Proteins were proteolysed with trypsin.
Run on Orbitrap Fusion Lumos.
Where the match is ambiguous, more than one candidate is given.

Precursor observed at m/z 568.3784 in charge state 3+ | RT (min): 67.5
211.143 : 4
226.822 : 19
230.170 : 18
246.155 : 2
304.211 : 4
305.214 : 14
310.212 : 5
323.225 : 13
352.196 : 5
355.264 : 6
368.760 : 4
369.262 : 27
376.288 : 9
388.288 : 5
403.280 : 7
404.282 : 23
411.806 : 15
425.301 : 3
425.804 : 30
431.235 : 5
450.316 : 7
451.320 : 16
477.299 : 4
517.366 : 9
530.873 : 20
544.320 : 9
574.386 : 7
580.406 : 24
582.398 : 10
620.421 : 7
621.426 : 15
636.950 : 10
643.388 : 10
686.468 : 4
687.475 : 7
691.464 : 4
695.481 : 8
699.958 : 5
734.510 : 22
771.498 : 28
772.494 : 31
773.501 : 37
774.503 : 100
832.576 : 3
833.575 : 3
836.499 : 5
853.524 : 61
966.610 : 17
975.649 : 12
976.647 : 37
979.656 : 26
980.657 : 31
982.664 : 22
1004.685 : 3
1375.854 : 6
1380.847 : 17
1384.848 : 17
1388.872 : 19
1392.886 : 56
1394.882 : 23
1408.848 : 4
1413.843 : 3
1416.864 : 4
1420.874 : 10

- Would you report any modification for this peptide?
  Yes, namely a TMTpro tag on the N-terminus and a TMTpro tag on K1.

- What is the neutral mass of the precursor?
  In daltons, 1702.113, from (m/z − 1.00728) × 3.

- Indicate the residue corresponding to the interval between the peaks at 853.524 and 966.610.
  Gap: 113.086 | Match: leucine or isoleucine (L/I) | Residue mass: 113.084

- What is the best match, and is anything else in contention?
  (tmtpro)-K(tmtpro)IPLVIANAR
Reliability: very strong, 99%
Alternative assignments: n/a

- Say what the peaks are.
  246.155 y(2) | 305.214 cleaved tag | 310.212 int(PLV) | 369.262 b(1)++ | 425.804 b(2)++ | 431.235 y(4) | 530.873 b(4)++ | 544.320 y(5) | 580.406 b(5)++ | 636.950 b(6)++ | 643.388 y(6) | 833.575 b(2)-NH3 | 836.499 y(8)-NH3 | 853.524 y(8) | 966.610 y(9)

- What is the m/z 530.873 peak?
  The m/z 530.873 peak is b(4)++, meaning the first 4 residues (KIPL), charge 2+.